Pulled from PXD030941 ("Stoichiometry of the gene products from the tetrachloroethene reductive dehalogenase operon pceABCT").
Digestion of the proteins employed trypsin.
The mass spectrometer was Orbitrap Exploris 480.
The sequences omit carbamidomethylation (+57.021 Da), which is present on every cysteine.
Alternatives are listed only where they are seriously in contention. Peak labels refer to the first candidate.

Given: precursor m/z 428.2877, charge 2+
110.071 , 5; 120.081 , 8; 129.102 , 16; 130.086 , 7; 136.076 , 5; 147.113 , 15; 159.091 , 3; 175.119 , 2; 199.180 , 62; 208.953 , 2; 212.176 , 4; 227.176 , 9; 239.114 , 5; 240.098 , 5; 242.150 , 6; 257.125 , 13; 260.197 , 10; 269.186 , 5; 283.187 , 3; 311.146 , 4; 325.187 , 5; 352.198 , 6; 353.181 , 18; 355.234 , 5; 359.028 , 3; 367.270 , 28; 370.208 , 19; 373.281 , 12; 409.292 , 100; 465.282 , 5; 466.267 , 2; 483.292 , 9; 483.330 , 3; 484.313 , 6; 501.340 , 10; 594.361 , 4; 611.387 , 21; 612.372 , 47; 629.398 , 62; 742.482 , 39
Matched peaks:
129.102 → y1-18
130.086 → y1-17
147.113 → y1
199.180 → a2
227.176 → b2
242.150 → internal-IQ
257.125 → internal-QQ
260.197 → y2
355.234 → b3
370.208 → internal-IQQ
373.281 → y3
465.282 → b4-18
466.267 → b4-17
483.292 → b4
483.330 → y4-18
484.313 → y4-17
501.340 → y4
612.372 → y5-17
629.398 → y5
742.482 → y6
Rank 1: LIQQLLK (firm)
Calculated monoisotopic mass: 854.5589 Da; Precursor mass error: +2.2 ppm; Matched intensity: 60%